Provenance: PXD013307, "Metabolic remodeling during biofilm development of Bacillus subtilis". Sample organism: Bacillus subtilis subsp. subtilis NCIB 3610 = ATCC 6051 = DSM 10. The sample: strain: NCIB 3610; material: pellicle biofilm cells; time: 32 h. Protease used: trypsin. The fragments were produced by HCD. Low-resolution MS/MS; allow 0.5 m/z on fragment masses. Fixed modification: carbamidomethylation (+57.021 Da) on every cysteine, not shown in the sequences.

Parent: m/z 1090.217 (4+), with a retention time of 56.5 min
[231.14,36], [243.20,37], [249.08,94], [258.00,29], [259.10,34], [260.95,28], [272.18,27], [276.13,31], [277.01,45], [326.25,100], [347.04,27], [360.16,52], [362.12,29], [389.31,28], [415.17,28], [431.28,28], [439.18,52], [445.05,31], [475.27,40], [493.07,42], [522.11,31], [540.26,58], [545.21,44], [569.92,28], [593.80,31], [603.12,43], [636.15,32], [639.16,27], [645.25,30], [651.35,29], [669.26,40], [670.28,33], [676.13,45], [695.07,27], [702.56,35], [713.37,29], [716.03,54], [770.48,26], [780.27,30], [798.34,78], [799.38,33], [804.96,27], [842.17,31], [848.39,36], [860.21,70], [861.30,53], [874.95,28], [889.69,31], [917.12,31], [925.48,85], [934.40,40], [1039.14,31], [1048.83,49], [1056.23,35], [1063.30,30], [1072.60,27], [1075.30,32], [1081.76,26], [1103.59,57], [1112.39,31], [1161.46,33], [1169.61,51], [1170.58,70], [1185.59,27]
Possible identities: {"LYDTYGFPVELTEEYAEDENMTVDHEGFEEEMNQQR": "90%"}
Calculated mass: 4356.8263 Da; Share of listed intensity explained: 25%; Organism: Bacillus subtilis
Fragment matches: a2 249.08; b7 860.21; y19²⁺ 1169.61; b2 277.01; y5 676.13; y4 545.21; b4 493.07; y7 934.40; b9 1056.23; y18²⁺ 1112.39; y8 1063.30; b6 713.37; y3 431.28; b10 1185.59; b6-H2O 695.07